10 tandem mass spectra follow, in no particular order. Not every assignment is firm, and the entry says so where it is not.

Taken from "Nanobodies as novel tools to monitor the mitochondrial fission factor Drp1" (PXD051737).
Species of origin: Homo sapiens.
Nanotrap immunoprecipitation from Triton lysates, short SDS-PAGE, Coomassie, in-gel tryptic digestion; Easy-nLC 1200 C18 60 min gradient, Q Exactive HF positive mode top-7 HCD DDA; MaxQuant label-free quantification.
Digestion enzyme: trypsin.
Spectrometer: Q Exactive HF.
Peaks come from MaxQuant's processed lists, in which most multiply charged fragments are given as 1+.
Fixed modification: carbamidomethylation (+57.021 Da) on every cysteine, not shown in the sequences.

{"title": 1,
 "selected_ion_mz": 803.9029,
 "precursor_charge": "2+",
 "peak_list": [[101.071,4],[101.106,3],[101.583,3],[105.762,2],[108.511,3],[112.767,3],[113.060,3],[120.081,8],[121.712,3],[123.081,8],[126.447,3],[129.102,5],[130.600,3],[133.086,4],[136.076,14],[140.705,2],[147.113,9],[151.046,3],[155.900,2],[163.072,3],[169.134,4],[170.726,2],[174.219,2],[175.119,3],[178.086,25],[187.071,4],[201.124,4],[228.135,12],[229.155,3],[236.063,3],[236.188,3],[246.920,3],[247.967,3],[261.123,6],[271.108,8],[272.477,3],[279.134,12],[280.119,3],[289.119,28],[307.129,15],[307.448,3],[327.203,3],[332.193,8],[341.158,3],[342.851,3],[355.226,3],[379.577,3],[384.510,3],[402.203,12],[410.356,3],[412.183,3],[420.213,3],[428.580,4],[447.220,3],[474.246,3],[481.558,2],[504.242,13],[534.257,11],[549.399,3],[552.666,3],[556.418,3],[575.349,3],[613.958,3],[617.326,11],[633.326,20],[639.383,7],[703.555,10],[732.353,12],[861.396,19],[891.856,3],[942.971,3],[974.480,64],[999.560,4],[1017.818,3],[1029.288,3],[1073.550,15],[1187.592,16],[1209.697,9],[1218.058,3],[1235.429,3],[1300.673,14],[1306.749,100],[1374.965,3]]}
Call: [Acetyl]-YTLNVLEDLGDGQK (highly likely, 85%)
Explained intensity: 53%; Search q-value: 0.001
Peak assignments:
mz,ion
147.113,y1
332.193,y3
447.220,y4
504.242,y5
617.326,y6
732.353,y7
861.396,y8
974.480,y9
1073.550,y10
1187.592,y11
1300.673,y12
307.129,b2
420.213,b3
534.257,b4
633.326,b5
129.102,y1-H2O
289.119,b2-H2O
402.203,b3-H2O
178.086,a1
279.134,a2
228.135,int. LN
327.203,int. LNV
101.071,imm. Q
101.106,imm. K
136.076,imm. Y

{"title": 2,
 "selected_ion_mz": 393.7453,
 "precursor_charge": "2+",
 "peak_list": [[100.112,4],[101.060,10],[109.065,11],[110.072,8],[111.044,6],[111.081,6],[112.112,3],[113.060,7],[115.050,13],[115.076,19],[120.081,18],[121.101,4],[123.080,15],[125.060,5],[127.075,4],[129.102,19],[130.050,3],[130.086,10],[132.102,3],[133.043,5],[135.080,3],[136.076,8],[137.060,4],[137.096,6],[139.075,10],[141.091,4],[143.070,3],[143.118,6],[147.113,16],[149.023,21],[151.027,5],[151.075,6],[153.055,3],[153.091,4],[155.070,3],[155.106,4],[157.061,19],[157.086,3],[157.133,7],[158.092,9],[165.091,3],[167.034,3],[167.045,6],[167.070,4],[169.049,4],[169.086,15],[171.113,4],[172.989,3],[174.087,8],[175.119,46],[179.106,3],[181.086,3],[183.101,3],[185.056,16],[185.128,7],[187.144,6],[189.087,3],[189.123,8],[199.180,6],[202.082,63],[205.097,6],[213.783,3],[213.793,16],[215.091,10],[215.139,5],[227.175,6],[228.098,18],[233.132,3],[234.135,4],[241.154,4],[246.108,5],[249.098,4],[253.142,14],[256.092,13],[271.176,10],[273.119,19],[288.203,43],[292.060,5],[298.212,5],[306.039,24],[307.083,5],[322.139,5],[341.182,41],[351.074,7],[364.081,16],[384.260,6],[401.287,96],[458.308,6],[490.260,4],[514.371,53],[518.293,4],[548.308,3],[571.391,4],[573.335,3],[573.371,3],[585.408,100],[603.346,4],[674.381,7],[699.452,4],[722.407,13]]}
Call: SNALLLR (almost certain, 99%)
Explained intensity: 46%; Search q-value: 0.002
Peak assignments:
mz,ion
175.119,y1
288.203,y2
401.287,y3
514.371,y4
585.408,y5
699.452,y6
202.082,b2
273.119,b3
158.092,y1-NH3
271.176,y2-NH3
384.260,y3-NH3
185.056,b2-NH3
256.092,b3-NH3
174.087,a2
157.133,int. AL-CO
185.128,int. AL
199.180,int. LL-CO
227.175,int. LL
298.212,int. ALL

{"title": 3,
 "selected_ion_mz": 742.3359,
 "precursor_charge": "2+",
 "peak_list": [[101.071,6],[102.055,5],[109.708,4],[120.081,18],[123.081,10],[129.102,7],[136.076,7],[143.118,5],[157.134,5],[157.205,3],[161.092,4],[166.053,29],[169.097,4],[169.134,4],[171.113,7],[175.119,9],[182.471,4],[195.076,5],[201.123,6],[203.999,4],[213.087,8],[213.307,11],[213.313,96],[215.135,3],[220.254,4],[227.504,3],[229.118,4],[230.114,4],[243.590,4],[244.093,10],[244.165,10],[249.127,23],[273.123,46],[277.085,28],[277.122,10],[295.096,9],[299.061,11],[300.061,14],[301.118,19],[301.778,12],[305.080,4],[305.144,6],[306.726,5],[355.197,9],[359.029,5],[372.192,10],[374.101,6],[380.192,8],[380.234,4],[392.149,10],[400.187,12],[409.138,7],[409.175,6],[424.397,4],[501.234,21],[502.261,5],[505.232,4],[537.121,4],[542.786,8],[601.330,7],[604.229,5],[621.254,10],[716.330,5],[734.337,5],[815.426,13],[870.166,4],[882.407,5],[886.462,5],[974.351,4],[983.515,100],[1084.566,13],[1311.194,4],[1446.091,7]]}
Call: M[Dioxidation]LDQTLLDLNEM[Oxidation] (highly likely, 85%)
Explained intensity: 19%; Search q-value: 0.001
Peak assignments:
mz,ion
166.053,y1
295.096,y2
409.138,y3
277.122,b2
392.149,b3
621.254,b5
734.337,b6
277.085,y2-H2O
604.229,b5-NH3
716.330,b6-H2O
249.127,a2
101.071,imm. Q
102.055,imm. E

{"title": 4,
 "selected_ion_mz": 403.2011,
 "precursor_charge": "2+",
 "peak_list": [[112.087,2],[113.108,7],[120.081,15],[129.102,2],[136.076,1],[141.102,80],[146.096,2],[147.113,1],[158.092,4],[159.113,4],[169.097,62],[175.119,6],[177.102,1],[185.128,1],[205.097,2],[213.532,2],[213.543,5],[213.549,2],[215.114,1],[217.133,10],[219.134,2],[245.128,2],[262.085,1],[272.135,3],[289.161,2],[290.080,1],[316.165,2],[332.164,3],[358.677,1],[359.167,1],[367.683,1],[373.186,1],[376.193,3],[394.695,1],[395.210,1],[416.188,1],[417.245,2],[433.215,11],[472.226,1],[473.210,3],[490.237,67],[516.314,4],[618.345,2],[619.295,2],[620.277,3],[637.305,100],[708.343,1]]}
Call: [Delta:H(2)C(2)]-AAFGGSGGR (highly likely, 90%)
Explained intensity: 87%; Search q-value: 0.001
Peak assignments:
mz,ion
175.119,y1
289.161,y3
376.193,y4
433.215,y5
490.237,y6
637.305,y7
708.343,y8
169.097,b2
316.165,b3
373.186,b4
158.092,y1-NH3
215.114,y2-NH3
272.135,y3-NH3
359.167,y4-NH3
416.188,y5-NH3
472.226,y6-H2O
473.210,y6-NH3
619.295,y7-H2O
620.277,y7-NH3
141.102,a2
177.102,int. FG-CO
205.097,int. FG
112.087,imm. R-NH3
120.081,imm. F

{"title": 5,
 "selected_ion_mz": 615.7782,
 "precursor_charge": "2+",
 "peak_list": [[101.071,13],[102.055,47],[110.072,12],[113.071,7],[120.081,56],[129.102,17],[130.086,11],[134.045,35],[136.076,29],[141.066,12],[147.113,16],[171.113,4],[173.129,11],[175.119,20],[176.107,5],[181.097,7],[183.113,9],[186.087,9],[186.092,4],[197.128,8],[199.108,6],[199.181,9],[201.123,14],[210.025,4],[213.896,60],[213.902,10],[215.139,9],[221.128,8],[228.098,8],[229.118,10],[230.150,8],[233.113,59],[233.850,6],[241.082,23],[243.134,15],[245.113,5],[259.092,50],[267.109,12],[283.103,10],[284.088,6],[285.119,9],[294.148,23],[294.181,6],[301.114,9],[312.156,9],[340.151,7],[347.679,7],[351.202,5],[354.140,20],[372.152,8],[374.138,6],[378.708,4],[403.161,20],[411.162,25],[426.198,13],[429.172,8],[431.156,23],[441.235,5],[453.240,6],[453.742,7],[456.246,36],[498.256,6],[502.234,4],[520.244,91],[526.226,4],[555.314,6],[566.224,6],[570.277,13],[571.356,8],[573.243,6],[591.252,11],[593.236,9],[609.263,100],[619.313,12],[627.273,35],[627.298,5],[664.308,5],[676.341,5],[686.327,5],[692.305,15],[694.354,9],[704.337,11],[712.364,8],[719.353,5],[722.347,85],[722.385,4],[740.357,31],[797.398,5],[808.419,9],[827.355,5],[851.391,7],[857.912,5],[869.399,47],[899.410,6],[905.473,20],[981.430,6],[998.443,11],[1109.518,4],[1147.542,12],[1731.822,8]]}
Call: [Delta:H(2)C(2)]-GGSGSGPTIEEVD (highly likely, 85%)
Explained intensity: 38%; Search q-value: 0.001
Peak assignments:
mz,ion
134.045,y1
233.113,y2
141.066,b2
228.098,b3
285.119,b4
372.152,b5
429.172,b6
526.226,b7
627.273,b8
740.357,b9
869.399,b10
998.443,b11
267.109,b4-H2O
354.140,b5-H2O
411.162,b6-H2O
609.263,b8-H2O
722.347,b9-H2O
851.391,b10-H2O
113.071,a2
712.364,a9
441.235,int. PTIE
570.277,int. PTIEE
102.055,imm. E

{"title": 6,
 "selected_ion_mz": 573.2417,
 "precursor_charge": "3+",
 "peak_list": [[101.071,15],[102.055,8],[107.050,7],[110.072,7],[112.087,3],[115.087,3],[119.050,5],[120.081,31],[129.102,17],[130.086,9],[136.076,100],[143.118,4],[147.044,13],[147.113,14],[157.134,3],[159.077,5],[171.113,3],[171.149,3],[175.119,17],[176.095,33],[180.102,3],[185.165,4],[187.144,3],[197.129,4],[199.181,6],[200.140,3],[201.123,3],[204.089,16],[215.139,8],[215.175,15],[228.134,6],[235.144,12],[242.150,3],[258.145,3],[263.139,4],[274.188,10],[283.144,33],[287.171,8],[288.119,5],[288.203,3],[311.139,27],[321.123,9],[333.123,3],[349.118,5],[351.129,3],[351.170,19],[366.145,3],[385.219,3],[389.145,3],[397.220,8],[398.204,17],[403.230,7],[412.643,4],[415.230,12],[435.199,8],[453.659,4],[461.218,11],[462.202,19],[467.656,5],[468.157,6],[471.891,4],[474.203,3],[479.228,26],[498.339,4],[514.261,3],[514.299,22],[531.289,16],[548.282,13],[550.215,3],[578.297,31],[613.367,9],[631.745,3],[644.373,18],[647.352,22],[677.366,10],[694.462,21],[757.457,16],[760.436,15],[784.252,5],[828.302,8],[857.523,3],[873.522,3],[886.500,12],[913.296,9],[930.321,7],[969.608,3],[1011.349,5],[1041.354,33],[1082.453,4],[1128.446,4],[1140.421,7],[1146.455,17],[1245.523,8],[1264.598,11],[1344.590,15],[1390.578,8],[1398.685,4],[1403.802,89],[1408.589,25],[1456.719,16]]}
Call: YFYVSAEQVVQGM[Oxidation]K with an iron(III) ion in place of three protons (+52.911 Da) (unlocalised) (highly likely, 90%)
Peak assignments:
mz,ion
147.113,y1
351.170,y3
479.228,y4
578.297,y5
677.366,y6
311.139,b2
474.203,b3
913.296,b7
1041.354,b8
1140.421,b9
129.102,y1-H2O
130.086,y1-NH3
287.171,y3-CH4SO
415.230,y4-CH4SO
461.218,y4-H2O
462.202,y4-NH3
514.299,y5-CH4SO
613.367,y6-CH4SO
283.144,a2
258.145,int. VSA
333.123,int. QGM[Oxidation]
101.071,imm. Q
120.081,imm. F
136.076,imm. Y

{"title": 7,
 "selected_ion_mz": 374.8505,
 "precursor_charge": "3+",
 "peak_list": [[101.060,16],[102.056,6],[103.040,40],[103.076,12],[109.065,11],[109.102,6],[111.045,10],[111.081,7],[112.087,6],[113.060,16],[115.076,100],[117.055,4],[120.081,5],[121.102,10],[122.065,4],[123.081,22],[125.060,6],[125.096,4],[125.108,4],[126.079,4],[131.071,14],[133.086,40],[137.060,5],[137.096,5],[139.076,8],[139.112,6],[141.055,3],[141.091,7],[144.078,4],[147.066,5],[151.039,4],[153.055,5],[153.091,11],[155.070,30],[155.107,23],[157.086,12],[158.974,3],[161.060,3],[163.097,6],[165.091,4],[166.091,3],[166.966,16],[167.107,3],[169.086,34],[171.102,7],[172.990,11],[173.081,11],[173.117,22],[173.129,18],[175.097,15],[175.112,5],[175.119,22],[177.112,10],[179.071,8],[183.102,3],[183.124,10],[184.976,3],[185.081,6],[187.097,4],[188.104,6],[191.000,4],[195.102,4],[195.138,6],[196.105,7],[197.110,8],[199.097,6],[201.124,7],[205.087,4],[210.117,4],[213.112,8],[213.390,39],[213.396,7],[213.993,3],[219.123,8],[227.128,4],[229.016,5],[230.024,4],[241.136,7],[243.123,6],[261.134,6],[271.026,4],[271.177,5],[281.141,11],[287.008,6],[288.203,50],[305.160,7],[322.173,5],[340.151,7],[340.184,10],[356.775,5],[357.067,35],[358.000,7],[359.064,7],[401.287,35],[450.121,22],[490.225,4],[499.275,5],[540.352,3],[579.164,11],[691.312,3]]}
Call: LSPEELLLR with an iron(III) ion in place of three protons (+52.911 Da) (unlocalised) (less likely, 25%)
Peak assignments:
mz,ion
175.119,y1
288.203,y2
401.287,y3
201.124,b2
271.177,y2-NH3
173.129,a2
102.056,imm. E
112.087,imm. R-NH3

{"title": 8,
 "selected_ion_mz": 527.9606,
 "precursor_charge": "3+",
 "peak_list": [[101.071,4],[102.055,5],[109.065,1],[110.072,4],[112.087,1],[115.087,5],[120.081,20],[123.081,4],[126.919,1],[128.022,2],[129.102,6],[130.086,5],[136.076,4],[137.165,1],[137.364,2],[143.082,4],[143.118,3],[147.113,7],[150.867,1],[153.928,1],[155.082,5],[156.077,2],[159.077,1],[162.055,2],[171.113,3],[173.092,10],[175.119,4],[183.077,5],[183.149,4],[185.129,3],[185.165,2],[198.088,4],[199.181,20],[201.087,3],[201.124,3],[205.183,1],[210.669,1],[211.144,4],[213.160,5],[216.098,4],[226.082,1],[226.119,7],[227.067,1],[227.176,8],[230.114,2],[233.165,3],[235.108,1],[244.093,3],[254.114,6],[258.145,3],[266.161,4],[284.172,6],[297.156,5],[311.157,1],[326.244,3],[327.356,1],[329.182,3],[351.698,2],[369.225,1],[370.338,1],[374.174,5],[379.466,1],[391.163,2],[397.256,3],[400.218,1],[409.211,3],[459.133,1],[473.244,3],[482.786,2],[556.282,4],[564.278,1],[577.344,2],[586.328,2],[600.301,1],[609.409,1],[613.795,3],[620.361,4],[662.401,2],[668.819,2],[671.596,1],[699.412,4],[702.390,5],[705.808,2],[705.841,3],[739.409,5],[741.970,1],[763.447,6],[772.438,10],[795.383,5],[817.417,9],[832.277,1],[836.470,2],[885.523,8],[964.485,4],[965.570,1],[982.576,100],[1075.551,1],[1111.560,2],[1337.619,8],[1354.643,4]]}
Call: EAAASGLPLM[Dioxidation]VIIHK (highly likely, 90%)
Explained intensity: 48%; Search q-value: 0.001
Peak assignments:
mz,ion
147.113,y1
284.172,y2
397.256,y3
609.409,y5
772.438,y6
885.523,y7
982.576,y8
620.361,y11^2
201.087,b2
600.301,b7
129.102,y1-H2O
130.086,y1-NH3
266.161,y2-H2O
183.077,b2-H2O
254.114,b3-H2O
102.055,a1
173.092,a2
198.088,int. ASG-H2O
216.098,int. ASG
230.114,int. AAS
258.145,int. SGL
326.244,int. VII
329.182,int. ASGL
374.174,int. PLM[Dioxidation]
473.244,int. PLM[Dioxidation]V
586.328,int. PLM[Dioxidation]VI
699.412,int. PLM[Dioxidation]VII
110.072,imm. H

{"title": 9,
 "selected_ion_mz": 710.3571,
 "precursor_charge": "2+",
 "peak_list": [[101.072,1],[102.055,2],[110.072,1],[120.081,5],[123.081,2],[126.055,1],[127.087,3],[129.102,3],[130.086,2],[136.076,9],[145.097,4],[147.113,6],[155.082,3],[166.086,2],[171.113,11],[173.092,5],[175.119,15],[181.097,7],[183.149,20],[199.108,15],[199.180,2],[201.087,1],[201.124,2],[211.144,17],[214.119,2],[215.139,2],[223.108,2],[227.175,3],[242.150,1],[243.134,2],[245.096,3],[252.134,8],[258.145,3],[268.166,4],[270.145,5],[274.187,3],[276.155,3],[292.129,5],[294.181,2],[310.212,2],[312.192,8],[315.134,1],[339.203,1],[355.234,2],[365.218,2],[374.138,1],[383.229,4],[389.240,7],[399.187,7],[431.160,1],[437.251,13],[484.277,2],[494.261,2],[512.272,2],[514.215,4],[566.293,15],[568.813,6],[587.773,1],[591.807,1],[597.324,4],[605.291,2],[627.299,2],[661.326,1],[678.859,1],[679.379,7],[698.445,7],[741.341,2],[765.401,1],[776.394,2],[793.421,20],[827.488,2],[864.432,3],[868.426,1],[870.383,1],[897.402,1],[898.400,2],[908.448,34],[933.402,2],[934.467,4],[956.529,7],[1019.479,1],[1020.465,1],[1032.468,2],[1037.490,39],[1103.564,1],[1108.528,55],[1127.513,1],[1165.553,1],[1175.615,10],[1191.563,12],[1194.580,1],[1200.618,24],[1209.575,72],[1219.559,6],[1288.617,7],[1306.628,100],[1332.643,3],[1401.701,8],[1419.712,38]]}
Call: LPTAEDNLEYVR (almost certain, 99%)
Explained intensity: 77%; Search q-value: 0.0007
Peak assignments:
mz,ion
175.119,y1
274.187,y2
437.251,y3
566.293,y4
679.379,y5
793.421,y6
908.448,y7
1037.490,y8
1108.528,y9
1209.575,y10
605.291,y10^2
1306.628,y11
211.144,b2
312.192,b3
383.229,b4
512.272,b5
627.299,b6
741.341,b7
776.394,y6-NH3
1019.479,y8-H2O
1020.465,y8-NH3
1191.563,y10-H2O
1288.617,y11-H2O
294.181,b3-H2O
365.218,b4-H2O
494.261,b5-H2O
183.149,a2
355.234,a4
484.277,a5
1419.712,prec
145.097,int. TA-CO
155.082,int. TA-H2O
171.113,int. PT-CO
173.092,int. TA
181.097,int. PT-H2O
199.108,int. PT
201.087,int. AE
215.139,int. LE-CO
243.134,int. LE
252.134,int. PTA-H2O
270.145,int. PTA
399.187,int. PTAE
514.215,int. PTAED
102.055,imm. E
136.076,imm. Y

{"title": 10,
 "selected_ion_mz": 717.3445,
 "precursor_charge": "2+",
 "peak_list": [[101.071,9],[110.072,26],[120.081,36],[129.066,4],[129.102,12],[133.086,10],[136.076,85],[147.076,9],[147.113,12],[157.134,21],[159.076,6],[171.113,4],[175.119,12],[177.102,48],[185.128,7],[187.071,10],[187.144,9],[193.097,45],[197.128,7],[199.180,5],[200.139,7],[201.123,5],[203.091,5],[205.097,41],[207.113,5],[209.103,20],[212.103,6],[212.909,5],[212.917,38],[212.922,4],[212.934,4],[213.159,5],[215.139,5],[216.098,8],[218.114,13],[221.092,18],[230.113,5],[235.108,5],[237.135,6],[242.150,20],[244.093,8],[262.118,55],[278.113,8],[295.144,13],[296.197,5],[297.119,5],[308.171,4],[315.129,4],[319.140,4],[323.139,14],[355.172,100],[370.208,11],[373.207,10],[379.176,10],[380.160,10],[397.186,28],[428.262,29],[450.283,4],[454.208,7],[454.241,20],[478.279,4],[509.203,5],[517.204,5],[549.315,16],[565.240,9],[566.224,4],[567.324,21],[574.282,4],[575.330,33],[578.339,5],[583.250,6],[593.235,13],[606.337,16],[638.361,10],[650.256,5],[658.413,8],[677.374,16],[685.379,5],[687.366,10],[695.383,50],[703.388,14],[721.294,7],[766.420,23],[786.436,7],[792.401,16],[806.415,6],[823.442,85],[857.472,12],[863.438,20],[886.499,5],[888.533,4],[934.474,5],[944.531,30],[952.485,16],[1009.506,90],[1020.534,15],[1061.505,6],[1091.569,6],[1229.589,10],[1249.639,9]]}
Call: GFGYGQ[Deamidated]GAGALVHAQ (almost certain, 99%)
Explained intensity: 61%; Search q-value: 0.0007
Peak assignments:
mz,ion
147.076,y1
218.114,y2
355.172,y3
454.241,y4
567.324,y5
638.361,y6
695.383,y7
766.420,y8
823.442,y9
952.485,y10
1009.506,y11
1229.589,y13
205.097,b2
262.118,b3
129.066,y1-H2O
806.415,y9-NH3
593.235,b6-H2O
650.256,b7-H2O
721.294,b8-H2O
1061.505,b12-H2O
177.102,a2
157.134,int. AL-CO
159.076,int. GQ[Deamidated]-CO
185.128,int. AL
187.071,int. GQ[Deamidated]
193.097,int. GY-CO
209.103,int. HA
213.159,int. LV
221.092,int. GY
237.135,int. VH
242.150,int. GAL
244.093,int. GQ[Deamidated]G
278.113,int. GYG
308.171,int. VHA
315.129,int. GQ[Deamidated]GA
101.071,imm. Q
110.072,imm. H
120.081,imm. F
136.076,imm. Y